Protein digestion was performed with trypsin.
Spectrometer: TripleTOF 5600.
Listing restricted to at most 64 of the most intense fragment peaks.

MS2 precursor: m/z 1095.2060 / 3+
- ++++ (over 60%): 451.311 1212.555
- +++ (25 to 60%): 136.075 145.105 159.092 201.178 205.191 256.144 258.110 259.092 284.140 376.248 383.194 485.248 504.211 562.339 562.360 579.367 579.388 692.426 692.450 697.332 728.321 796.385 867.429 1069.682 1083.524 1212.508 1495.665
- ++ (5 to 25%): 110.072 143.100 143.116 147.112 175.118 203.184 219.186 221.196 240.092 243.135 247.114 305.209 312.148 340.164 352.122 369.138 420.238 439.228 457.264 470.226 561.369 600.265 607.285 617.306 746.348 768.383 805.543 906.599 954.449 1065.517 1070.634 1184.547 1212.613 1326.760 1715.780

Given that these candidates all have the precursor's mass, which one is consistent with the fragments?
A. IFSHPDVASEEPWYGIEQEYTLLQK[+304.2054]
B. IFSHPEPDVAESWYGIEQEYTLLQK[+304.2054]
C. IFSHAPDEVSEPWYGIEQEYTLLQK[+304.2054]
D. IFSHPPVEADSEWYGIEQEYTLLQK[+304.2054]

A
A count of matched b and y ions gives 15 for A, 9 for B, 11 for C and 9 for D.

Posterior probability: 99%
Peak identities: 110.07 (imm(H)), 136.08 (imm(Y)), 159.09 (imm(W)), 256.14 (int. PW-CO), 259.09 (int. EE), 284.14 (int. PW), 305.21 (intact tag), 340.16 (b6-H2O^2), 451.31 (y1), 485.25 (b4), 562.36 (y2-NH3), 579.37 (y2), 617.31 (int. PWYGI), 692.45 (y3), 697.33 (b6), 746.35 (int. PWYGIE), 796.39 (b7), 805.54 (y4), 867.43 (b8), 906.60 (y5), 954.45 (b9), 1065.52 (b10-H2O), 1083.52 (b10), 1184.55 (a11), 1212.56 (b11), 1326.76 (y8), 1495.67 (b13), 1715.78 (b15)